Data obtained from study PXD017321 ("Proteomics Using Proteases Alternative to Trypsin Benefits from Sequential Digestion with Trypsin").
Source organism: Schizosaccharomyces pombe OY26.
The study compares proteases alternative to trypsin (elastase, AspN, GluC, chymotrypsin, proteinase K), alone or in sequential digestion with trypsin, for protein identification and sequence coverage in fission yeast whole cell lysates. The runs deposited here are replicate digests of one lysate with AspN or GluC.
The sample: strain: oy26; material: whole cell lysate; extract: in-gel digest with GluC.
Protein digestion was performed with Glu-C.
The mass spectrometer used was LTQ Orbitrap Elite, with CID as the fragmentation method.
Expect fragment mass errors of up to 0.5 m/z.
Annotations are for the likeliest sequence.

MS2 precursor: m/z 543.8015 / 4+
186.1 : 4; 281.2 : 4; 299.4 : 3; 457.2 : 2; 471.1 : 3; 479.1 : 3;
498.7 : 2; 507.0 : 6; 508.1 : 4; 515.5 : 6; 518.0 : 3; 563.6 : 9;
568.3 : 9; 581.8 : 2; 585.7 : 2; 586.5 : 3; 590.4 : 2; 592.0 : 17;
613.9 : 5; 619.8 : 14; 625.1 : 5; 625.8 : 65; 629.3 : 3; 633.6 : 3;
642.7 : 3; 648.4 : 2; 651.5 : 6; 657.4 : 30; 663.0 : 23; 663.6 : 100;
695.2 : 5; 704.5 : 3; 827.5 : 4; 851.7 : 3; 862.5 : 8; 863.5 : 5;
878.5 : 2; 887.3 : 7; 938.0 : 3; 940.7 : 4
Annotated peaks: y6 = 590.4; y7 +N = 704.5; y9 +GT = 862.5; y12++ +DGK = 581.8; y17++ = 851.7; y17+++ = 568.3; y19+++ +TA = 625.8; y20+++ +L = 663.0; b2 +GK = 186.1; b3 +L = 299.4; b7 = 629.3; b11++ = 563.6; b12++ +G = 592.0; b3-H2O = 281.2; y19-H2O+++ or y19-NH3+++ = 619.8; y9 isotope = 863.5
Suggested sequence: GKLTASARPKDGKGTNVRGSTA
Reliability: 0.99
Modified residues: none
Monoisotopic mass: 2171.1771 Da
Intensity explained: 45%
Bonds covered: 10 of 21
Measured neutral mass: 2171.177 Da